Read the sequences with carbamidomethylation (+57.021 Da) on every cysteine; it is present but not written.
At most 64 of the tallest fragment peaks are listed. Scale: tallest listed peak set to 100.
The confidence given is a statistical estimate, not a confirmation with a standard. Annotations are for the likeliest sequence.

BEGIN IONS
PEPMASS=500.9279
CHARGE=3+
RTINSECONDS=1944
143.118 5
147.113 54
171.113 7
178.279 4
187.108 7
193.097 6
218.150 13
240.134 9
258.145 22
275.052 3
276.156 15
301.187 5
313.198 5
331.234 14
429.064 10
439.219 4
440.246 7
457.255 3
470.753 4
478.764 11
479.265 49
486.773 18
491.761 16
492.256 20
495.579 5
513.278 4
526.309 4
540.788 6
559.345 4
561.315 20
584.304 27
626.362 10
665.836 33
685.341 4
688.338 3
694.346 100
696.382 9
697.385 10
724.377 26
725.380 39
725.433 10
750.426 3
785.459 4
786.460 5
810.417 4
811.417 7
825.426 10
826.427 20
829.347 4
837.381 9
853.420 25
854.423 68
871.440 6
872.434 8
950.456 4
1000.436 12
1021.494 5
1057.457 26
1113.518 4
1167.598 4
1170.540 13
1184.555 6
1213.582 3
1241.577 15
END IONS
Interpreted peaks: y1 +K 147.113, y2 +A 218.150, y3 +L 331.234, y5 +LD 559.345, y9 2+ 540.788, y10 +S 1167.598, y10 2+ 584.304, y11 2+ +Y 665.836, y12 2+ +G 694.346, b2 +LG 171.113, b10 1170.540, y12-H2O 2+ 685.341, a2 143.118
Proposed sequence: LGYSYSRDLDLAK
Conf.: 99%
Theoretical neutral mass: 1499.7620 Da; Share of listed intensity explained: 32%; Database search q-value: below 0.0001; Neutral mass: 1499.762 Da; Order not fixed by the main ion series: Y5-D8, L9-D10

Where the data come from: The study covers Homo sapiens and Mus musculus. Sample conditions: genotype: JMJD5 catalytically dead mutant. Proteins were cut into peptides with trypsin. Fragment spectra were generated by HCD and measured on Orbitrap Fusion Lumos.